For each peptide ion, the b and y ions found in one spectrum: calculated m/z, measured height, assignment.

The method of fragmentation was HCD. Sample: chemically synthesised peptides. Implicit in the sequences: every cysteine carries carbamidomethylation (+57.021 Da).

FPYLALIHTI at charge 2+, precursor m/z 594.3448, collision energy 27
132.102 20 [y1]
233.150 200 [y2]
245.128 440 [b2]
370.208 420 [y3]
408.192 270 [b3]
472.284 30 [y8++]
478.274 300 [b8++]
483.293 120 [y4]
520.811 999 [y9++]
528.797 250 [b9++]
592.313 90 [b5]
596.377 170 [y5]
667.414 549 [y6]
705.397 140 [b6]
780.498 460 [y7]
818.481 140 [b7]
943.561 609 [y8]
955.540 100 [b8]
1040.614 130 [y9]

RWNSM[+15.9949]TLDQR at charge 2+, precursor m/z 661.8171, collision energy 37
175.119 120 [y1]
303.178 999 [y2]
343.188 10 [b2]
457.231 20 [b3]
531.289 50 [y4]
544.263 20 [b4]
632.336 20 [y5]
792.346 10 [b6]
1020.457 60 [b8]

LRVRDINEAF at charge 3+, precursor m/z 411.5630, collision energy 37
166.086 919 [y1]
237.123 30 [y2]
263.185 60 [b4++]
270.192 250 [b2]
320.698 999 [b5++]
377.240 100 [b6++]
434.262 939 [b7++]
498.783 539 [b8++]
534.301 40 [b9++]
640.389 10 [b5]
753.473 10 [b6]
867.516 30 [b7]

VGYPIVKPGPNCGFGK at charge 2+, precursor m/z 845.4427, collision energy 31
147.113 40 [y1]
204.134 70 [y2]
320.160 100 [b3]
351.203 40 [y3]
408.224 40 [y4]
417.213 60 [b4]
467.216 50 [y9++]
530.297 150 [b5]
531.263 40 [y10++]
568.255 50 [y5]
685.866 390 [y13++]
767.398 60 [y14++]
779.350 80 [y7]
836.372 80 [y8]
933.425 999 [y9]
1061.520 230 [y10]
1160.588 150 [y11]
1273.672 60 [y12]
1370.725 170 [y13]

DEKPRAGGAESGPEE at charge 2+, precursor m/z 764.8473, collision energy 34
148.060 60 [y1]
245.077 90 [b2]
277.103 70 [y2]
373.172 30 [b3]
374.156 999 [y3]
431.177 320 [y4]
470.225 10 [b4]
506.246 40 [b10++]
518.209 150 [y5]
549.762 40 [b11++]
578.273 170 [b12++]
578.765 120 [y12++]
626.326 60 [b5]
626.799 140 [b13++]
642.813 200 [y13++]
647.252 20 [y6]
691.321 340 [b14++]
697.363 40 [b6]
707.334 160 [y14++]
754.384 40 [b7]
811.406 40 [b8]
882.443 110 [b9]
1011.485 380 [b10]
1059.470 20 [y11]
1098.517 180 [b11]
1155.539 559 [b12]
1156.523 679 [y12]
1284.618 20 [y13]
1381.634 10 [b14]

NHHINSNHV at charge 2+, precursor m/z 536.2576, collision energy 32
118.086 50 [y1]
252.109 999 [b2]
255.145 310 [y2]
352.167 60 [b6++]
369.188 40 [y3]
389.168 260 [b3]
410.707 170 [y7++]
456.220 80 [y4]
477.718 130 [b8++]
479.236 180 [y8++]
502.252 90 [b4]
570.263 270 [y5]
616.295 50 [b5]
683.347 320 [y6]
703.327 190 [b6]
817.370 270 [b7]
820.406 649 [y7]

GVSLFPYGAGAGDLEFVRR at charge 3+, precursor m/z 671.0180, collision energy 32
157.097 70 [b2]
175.119 50 [y1]
244.129 100 [b3]
357.213 30 [b4]
410.245 20 [y6++]
504.282 20 [b5]
560.299 20 [y10++]
577.357 20 [y4]
595.817 10 [y11++]
624.328 90 [y12++]
705.860 90 [y13++]
754.386 999 [y14++]
819.484 50 [y6]
827.920 280 [y15++]
884.462 40 [y16++]
927.979 110 [y17++]

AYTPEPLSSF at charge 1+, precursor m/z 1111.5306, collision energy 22
336.155 20 [b3]
550.287 809 [y5]
562.251 50 [b5]
772.388 160 [b7]
776.383 999 [y7]
859.420 200 [b8]
877.430 250 [y8]
946.452 130 [b9]

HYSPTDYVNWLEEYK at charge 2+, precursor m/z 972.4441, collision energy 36
147.113 150 [y1]
301.130 999 [b2]
310.176 250 [y2]
388.162 120 [b3]
439.219 80 [y3]
482.214 30 [b8++]
568.261 110 [y4]
632.275 20 [b10++]
681.345 100 [y5]
701.289 70 [b6]
864.352 90 [b7]
867.425 80 [y6]
963.421 90 [b8]
981.468 80 [y7]
1077.464 110 [b9]
1080.536 30 [y8]
1263.543 30 [b10]
1358.626 20 [y10]

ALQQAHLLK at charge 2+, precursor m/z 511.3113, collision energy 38
147.113 999 [y1]
185.128 360 [b2]
260.197 230 [y2]
313.187 110 [b3]
373.281 150 [y3]
510.340 280 [y4]
581.377 250 [y5]
649.342 150 [b6]
709.436 250 [y6]
762.426 100 [b7]
837.494 190 [y7]

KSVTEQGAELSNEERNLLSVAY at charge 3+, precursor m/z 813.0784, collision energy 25
182.081 619 [y1]
253.118 840 [y2]
352.187 95 [y3]
439.219 143 [y4]
465.730 48 [b9++]
522.272 79 [b10++]
552.303 32 [y5]
565.788 111 [b11++]
622.810 48 [b12++]
687.331 48 [b13++]
801.410 63 [b8]
829.903 79 [b15++]
886.924 476 [b16++]
930.453 95 [b9]
943.466 824 [b17++]
1000.008 999 [b18++]
1043.537 936 [b10]
1093.058 777 [b20++]
1128.577 396 [b21++]